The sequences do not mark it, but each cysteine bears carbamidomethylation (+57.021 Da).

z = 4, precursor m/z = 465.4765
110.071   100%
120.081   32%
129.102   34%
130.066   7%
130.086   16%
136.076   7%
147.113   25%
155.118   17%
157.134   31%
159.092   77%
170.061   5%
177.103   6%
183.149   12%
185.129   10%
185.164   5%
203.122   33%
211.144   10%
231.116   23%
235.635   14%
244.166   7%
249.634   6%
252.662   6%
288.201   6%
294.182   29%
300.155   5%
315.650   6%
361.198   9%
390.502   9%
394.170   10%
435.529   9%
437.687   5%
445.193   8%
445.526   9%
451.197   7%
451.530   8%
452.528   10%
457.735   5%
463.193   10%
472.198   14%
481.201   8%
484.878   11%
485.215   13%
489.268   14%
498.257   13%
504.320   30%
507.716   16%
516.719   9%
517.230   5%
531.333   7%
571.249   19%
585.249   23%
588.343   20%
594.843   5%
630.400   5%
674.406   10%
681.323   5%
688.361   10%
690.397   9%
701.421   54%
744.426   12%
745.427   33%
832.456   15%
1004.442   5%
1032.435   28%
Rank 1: RGFHCESSAHWPIFK
Assignment confidence: 0.99
Also possible: none
Calculated monoisotopic mass: 1857.8733 Da
Explained intensity: 56%
Backbone bonds with an ion: 11 of 14
Protein match: Eukaryotic translation initiation factor 3 subunit B (Eif3b, Q8JZQ9)
Taxon: Mus musculus
Neutral mass: 1857.877 Da
Order not fixed by the main ion series: R1-F3, C5-E6
Fragment ions: 110.071 = H immonium, 120.081 = F immonium, 129.102 = y(1)-H2O+, 130.086 = y(1)-NH3+, 147.113 = y(1)+, 159.092 = W immonium, 183.149 = PI-CO internal, 211.144 = PI internal, 249.634 = b(4)++, 252.662 = y(4)++, 294.182 = y(2)+, 361.198 = b(3)+, 390.502 = b(10)+++, 394.170 = b(6)++, 437.687 = b(7)++, 452.528 = b(11)+++, 472.198 = b(8)-H2O++, 481.201 = b(8)++, 484.878 = b(12)+++, 485.215 = b(12)+++ 13C, 498.257 = b(4)+, 504.320 = y(4)+, 507.716 = b(9)-H2O++, 516.719 = b(9)++, 585.249 = b(10)++, 681.323 = y(11)++, 690.397 = y(5)+, 1004.442 = a(9)+, 1032.435 = b(9)+

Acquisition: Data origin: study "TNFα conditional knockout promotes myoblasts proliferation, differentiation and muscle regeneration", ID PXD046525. Sample from Mus musculus. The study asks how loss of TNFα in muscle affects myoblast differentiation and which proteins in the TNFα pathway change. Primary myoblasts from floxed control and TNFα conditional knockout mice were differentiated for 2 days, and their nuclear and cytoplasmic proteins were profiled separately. Experimental condition: material: primary myoblasts; genotype: floxed control (Tnf flox); time: 2 days differentiation; extract: cytoplasmic protein fraction. Protein cleavage by trypsin. Which instrument and fragmentation? Orbitrap Exploris 480 and HCD.